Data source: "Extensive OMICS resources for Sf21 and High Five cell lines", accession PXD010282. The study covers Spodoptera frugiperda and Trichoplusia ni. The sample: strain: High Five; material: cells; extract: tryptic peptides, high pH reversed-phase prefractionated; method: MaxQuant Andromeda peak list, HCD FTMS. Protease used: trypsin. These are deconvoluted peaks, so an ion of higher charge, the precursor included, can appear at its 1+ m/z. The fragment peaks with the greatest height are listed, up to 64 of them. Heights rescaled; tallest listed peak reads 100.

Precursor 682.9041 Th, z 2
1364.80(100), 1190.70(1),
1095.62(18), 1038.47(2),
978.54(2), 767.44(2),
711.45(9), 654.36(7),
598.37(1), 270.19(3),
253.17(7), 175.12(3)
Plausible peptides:
#1 IRPTADLPNLVR: fairly confident, 90%
Theoretical neutral mass: 1363.7936 Da; Error: +0.0 ppm; Explained intensity: 99%; Cleavages seen: 5 of 11; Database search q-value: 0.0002; Neutral mass: 1363.794 Da
Ion assignments: 175.12 (y1), 598.37 (y5), 711.45 (y6), 1095.62 (y10), 270.19 (b2), 654.36 (b6), 767.44 (b7), 978.54 (b9), 1190.70 (b11), 253.17 (b2-NH3), 1364.80 (precursor)